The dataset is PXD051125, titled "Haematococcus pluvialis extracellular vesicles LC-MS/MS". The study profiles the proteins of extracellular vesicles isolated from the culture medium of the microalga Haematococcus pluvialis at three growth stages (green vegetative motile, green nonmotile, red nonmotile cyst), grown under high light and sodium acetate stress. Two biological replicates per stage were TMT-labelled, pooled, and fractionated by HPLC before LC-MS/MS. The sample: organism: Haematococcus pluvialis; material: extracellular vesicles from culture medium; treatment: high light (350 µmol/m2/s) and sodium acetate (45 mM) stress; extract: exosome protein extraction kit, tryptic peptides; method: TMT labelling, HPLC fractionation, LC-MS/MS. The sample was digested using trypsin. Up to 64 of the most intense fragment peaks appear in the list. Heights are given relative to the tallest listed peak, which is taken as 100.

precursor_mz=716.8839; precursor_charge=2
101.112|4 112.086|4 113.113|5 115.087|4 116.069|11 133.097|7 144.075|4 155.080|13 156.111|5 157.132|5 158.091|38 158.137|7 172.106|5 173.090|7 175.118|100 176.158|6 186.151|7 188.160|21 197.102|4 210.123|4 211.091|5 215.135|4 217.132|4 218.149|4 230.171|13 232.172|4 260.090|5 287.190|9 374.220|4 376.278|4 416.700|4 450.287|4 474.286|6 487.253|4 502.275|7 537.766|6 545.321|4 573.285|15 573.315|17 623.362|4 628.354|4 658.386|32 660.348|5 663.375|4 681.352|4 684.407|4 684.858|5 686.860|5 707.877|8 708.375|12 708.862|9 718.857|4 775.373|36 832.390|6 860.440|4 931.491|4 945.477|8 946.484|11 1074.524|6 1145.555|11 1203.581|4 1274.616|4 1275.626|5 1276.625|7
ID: [TMT6plex]-GSQASDGIEALR, confident
Modified residues: a TMT 6/10/11-plex tag on the N-terminus
Elemental formula: C56[13C]4H102N17[15N]O22
Matched peaks: 112.086: imm R-NH3, 158.091: y1-NH3, 175.118: y1, 230.171: tag ion, 287.190: b1, 374.220: b2, 474.286: a3, 502.275: b3, 545.321: a4, 573.315: b4, 658.386: y6, 660.348: b5, 707.877: parent-H2O^2, 708.375: parent-H2O^2 M+1, 775.373: b6, 832.390: b7, 860.440: y8, 945.477: b8, 1074.524: b9, 1145.555: b10